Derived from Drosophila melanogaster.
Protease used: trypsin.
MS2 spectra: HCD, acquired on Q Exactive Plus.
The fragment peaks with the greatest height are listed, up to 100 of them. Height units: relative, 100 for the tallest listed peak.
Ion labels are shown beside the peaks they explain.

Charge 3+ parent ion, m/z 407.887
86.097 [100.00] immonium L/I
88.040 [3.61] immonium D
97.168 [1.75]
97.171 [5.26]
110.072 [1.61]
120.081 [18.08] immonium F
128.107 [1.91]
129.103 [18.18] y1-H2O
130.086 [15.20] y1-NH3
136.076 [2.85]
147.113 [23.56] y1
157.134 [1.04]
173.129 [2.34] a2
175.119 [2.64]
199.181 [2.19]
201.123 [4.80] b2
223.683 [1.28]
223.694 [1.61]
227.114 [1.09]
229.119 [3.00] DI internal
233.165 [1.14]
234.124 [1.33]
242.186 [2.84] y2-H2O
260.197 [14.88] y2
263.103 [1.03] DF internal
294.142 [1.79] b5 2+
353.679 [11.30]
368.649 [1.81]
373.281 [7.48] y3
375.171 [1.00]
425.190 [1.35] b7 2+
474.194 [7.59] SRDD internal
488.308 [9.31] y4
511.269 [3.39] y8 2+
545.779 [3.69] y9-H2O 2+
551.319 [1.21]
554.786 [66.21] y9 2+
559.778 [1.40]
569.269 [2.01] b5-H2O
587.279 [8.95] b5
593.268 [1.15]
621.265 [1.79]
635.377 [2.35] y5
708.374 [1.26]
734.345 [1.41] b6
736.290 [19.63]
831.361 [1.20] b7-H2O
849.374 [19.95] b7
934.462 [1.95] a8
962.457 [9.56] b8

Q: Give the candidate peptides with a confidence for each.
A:
1) LSRDDFDILK: 99%